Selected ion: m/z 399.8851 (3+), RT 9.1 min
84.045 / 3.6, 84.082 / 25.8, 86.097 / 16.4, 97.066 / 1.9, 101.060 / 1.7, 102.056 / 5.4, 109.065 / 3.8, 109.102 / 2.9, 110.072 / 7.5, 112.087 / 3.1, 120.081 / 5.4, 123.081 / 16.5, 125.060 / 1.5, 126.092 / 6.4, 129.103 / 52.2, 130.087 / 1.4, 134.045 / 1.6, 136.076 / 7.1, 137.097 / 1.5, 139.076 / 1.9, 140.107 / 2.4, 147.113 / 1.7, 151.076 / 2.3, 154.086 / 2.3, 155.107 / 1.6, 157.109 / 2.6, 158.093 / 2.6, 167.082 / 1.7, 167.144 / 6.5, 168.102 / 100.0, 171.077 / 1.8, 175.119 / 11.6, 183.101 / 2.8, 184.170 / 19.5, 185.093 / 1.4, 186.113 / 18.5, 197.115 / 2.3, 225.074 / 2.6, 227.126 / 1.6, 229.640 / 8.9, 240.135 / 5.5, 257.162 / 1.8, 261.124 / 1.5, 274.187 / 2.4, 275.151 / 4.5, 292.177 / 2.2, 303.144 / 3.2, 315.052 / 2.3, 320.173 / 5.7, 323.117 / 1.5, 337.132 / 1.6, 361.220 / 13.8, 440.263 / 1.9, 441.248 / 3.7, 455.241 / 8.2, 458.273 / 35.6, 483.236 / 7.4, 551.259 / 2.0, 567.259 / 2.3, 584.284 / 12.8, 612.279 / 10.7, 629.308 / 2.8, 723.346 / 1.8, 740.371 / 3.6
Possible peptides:
1. RYYEKPSVR (99%)
PTMs: none | Chemical formula: C54H84N16O15 | Monoisotopic mass: 1196.6302 Da | Precursor error: +2.7 ppm | Intensity explained: 37% | Backbone bonds with an ion: 7 of 8 | From protein: Small ribosomal subunit protein bS21 (rpsU, A0A0K2GJ41) | Species: Nitrospira moscoviensis
Assigned peaks: 84.045 = Imm-E-H2O, 84.082 = Imm-K-NH3, 102.056 = Imm-E, 112.087 = Imm-R-NH3, 136.076 = Imm-Y, 157.109 = y1-H2O, 158.093 = y1-NH3, 175.119 = y1, 229.640 = y4++, 257.162 = y2-NH3, 274.187 = y2, 292.177 = a2, 303.144 = b2-NH3, 320.173 = b2, 361.220 = y3, 440.263 = y4-H2O, 441.248 = y4-NH3, 455.241 = a3, 458.273 = y4, 483.236 = b3, 584.284 = a4, 612.279 = b4, 723.346 = b5-NH3, 740.371 = b5

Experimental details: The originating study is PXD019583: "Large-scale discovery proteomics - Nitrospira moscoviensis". The biological source of the sample is Nitrospira moscoviensis. Digestion enzyme: trypsin. The mass spectrometer was Q Exactive.